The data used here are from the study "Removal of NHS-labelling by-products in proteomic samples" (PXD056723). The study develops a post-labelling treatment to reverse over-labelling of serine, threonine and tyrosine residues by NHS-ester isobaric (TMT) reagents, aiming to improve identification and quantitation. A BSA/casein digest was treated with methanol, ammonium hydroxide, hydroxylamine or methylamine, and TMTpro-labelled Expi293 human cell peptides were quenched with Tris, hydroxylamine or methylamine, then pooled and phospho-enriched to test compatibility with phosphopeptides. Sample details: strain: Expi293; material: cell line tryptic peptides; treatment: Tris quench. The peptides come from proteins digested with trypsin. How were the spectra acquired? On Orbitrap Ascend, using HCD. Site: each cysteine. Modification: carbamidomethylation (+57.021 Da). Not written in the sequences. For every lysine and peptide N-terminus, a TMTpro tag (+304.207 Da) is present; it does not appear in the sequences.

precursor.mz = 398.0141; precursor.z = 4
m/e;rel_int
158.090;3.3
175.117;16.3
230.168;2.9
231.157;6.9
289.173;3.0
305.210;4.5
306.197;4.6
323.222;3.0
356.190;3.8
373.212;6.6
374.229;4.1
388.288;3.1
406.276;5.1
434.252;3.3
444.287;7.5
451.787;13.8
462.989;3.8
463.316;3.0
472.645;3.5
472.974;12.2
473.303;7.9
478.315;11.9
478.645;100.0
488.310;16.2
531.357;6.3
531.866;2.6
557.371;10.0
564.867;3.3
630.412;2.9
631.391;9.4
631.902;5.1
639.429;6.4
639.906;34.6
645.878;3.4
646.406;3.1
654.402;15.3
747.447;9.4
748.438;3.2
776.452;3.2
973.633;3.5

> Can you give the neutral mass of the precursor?
Take the m/z, subtract 1.00728, multiply what remains by 4, and you get 1588.027 Da.

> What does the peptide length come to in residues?
Peptide length = 8 residues.

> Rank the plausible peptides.
1) RILPKPTR (prob. 99%)

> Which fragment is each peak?
- y1+, 175.117
- y5++, 451.787
- b2-NH3+, 557.371
- b1++, 231.157
- y3+, 373.212
- b5+++, 406.276
- cleaved tag, 305.210
- y3-NH3+, 356.190
- y7++, 564.867
- y1-NH3+, 158.090